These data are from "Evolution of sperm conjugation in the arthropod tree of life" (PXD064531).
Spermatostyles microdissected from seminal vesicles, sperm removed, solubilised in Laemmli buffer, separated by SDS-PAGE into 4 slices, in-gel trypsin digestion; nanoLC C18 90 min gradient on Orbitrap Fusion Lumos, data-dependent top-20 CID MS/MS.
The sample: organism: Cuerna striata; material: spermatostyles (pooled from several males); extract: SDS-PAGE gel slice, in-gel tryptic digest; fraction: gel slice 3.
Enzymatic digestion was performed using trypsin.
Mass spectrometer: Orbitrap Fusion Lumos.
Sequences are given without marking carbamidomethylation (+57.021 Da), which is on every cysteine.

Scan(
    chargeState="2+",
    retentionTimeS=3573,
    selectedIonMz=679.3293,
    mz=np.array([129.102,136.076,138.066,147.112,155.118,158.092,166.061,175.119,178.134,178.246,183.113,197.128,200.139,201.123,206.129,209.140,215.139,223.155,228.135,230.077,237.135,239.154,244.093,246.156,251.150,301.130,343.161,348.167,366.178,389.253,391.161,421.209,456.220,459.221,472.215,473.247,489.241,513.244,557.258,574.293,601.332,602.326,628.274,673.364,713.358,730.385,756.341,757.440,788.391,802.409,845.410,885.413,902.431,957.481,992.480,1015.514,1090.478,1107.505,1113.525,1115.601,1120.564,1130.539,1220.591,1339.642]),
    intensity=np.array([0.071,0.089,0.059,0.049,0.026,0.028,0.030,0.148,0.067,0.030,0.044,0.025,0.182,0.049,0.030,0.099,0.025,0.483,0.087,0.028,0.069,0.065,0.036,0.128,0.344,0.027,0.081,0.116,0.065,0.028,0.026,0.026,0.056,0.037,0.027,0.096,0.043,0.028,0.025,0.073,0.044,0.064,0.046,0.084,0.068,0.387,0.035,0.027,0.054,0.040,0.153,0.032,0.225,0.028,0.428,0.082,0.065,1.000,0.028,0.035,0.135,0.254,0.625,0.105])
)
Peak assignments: 158.092 is y1-NH3 | 175.119 is y1 | 200.139 is int. LN-CO | 223.155 is a2 | 228.135 is int. LN | 244.093 is int. DQ | 246.156 is y2 | 251.150 is b2 | 348.167 is b3-H2O | 366.178 is b3 | 391.161 is int. FDQ | 472.215 is y4-NH3 | 489.241 is y4 | 513.244 is b4 | 602.326 is y5 | 628.274 is b5 | 713.358 is y6-NH3 | 730.385 is y6 | 845.410 is y7 | 992.480 is y8 | 1090.478 is y9-NH3 | 1107.505 is y9 | 1220.591 is y10
Putative peptide: HLDFDQLNEAR 99%
PTMs: none
Formula: C58H88N18O20
Calculated mass: 1356.6422 Da
Mass error: +1.3 ppm
Bond coverage: 9 of 10
Observed mass: 1356.644 Da